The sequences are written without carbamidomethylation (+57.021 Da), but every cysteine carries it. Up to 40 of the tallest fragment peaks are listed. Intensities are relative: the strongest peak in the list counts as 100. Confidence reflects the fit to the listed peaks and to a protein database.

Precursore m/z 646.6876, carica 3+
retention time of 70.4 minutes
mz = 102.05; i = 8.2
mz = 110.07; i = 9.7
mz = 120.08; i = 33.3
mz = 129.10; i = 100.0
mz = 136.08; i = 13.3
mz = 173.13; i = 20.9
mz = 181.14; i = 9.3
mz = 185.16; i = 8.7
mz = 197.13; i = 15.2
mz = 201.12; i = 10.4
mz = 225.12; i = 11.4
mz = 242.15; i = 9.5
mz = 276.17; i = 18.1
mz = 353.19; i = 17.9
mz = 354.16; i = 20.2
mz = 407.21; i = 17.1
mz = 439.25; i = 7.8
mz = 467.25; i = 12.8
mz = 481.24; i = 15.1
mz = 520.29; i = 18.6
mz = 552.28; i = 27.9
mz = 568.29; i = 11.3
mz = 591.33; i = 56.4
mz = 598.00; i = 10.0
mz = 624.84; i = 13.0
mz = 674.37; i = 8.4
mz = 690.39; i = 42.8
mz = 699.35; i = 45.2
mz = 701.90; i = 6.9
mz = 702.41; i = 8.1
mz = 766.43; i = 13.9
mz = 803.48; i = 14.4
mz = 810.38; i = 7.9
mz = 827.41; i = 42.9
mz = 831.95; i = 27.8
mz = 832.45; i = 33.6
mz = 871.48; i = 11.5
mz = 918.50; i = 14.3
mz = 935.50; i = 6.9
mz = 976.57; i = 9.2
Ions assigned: y4 = 520.29; y5 +A = 591.33; y6 +V = 690.39; y7 +I = 803.48; y8 +D = 918.50; y12²⁺ = 701.90; b2 +FK = 276.17; b3 +M = 407.21; b9²⁺ = 568.29; b10²⁺ +I = 624.84; b11²⁺ +V = 674.37; b13²⁺ +AL = 766.43; b14²⁺ +M = 831.95; E immonium = 102.05; F immonium = 120.08; y12²⁺+i = 702.41; b14²⁺+i = 832.45
Possible identities:
1. FKMEKLDKDIVALMTR 0.99
Modifications: none | Molecular formula: C86H148N22O24S2 | Error: -3.5 ppm | Matched intensity: 44%

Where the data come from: Organism of origin: Homo sapiens. Sample details: extract: whole proteome; method: triplex SILAC (light/medium/heavy), basic reversed-phase fractionation, Q Exactive; silac mix: light lenalidomide 1 uM, medium lenalidomide 10 uM, heavy DMSO; fraction: 23. enzyme=trypsin. Fragmentation type: HCD.